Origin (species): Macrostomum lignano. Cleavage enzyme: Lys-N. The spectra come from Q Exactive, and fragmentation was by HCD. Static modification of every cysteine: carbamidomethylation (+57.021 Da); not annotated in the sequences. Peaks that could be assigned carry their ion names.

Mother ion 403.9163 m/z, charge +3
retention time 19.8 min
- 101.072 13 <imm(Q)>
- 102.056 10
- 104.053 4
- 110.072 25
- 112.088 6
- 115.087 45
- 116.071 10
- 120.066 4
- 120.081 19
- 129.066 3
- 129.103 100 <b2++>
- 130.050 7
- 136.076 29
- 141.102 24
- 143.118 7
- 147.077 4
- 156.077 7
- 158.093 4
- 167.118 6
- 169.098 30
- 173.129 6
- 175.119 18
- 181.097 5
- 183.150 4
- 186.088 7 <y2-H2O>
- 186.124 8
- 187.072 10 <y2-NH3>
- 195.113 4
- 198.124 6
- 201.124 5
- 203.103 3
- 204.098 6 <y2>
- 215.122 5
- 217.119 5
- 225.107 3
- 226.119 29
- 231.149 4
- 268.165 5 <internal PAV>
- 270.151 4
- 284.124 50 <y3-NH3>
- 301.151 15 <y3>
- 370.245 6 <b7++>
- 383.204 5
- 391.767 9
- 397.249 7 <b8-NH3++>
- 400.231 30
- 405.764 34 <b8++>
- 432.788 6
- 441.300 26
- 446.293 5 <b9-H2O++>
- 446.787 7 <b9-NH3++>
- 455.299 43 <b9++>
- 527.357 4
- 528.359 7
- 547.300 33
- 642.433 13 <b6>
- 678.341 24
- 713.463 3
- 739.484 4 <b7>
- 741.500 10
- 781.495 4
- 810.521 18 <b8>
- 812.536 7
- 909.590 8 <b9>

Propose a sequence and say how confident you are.
KKKGSLPAVPQG
Conf.: 99%

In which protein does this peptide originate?
Histone H2A (A0A1I8IR38), residues 121 to 132.

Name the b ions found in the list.
b2, b6, b7, b8 and b9.